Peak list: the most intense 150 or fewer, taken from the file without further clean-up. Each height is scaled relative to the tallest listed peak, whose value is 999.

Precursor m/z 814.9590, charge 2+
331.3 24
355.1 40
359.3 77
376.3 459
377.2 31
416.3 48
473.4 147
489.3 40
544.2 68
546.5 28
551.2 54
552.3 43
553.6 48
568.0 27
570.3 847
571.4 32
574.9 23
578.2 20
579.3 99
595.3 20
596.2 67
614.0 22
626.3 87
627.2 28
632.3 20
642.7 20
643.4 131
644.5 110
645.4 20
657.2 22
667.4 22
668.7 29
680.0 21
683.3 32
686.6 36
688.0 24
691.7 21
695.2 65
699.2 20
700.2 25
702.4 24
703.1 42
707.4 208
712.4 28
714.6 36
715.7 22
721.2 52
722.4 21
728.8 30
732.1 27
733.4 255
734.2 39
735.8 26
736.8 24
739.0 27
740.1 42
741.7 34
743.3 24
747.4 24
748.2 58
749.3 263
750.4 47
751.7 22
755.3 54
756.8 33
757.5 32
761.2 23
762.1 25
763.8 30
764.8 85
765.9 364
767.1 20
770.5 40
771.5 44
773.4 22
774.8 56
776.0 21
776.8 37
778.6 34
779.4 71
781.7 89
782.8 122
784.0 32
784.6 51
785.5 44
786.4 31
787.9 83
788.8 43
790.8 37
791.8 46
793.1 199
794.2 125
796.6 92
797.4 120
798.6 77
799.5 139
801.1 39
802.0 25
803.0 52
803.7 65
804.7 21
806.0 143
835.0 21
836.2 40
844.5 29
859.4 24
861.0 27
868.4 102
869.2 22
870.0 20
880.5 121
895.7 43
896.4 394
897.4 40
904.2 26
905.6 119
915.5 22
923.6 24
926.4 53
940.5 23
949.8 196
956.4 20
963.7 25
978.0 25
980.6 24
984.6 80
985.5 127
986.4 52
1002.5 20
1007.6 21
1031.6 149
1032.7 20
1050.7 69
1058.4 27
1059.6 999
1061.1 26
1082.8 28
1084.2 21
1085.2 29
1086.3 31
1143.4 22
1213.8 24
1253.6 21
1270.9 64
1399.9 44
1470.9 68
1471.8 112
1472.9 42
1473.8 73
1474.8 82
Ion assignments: 376.3 is y1 +K(tmt); 473.4 is y2 +P; 570.3 is y3 +P; 733.4 is y4 +Y; 880.5 is y5 +F; 1050.7 is y6 +K(ac); 579.3 is b3 +(tmt)-EGY; 749.3 is b4 +K(ac); 896.4 is b5 +F; 1059.6 is b6 +Y; 1253.6 is b8 +PP; 331.3 is a1; 551.2 is a3; 806.0 is parent-18(2+); 377.2 is y1 M+1; 571.4 is y3 M+1; 750.4 is b4 M+1; 897.4 is b5 M+1
Matches:
1. (tmt)-EGYK(ac)FYPPK(tmt), very high, 99%
Molecular formula: C74[13C]8H119N13[15N]2O19
Theoretical neutral mass: 1627.9016 Da
Intensity explained: 38%
Cleavages seen: 6 of 8
Precursor neutral mass: 1627.903 Da
Stretches of unproven order: E1-Y3

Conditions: Origin (species): Homo sapiens. Digestion: trypsin. The spectra come from Orbitrap Fusion, and fragmentation was by CID. Fragment tolerance: 0.5 m/z.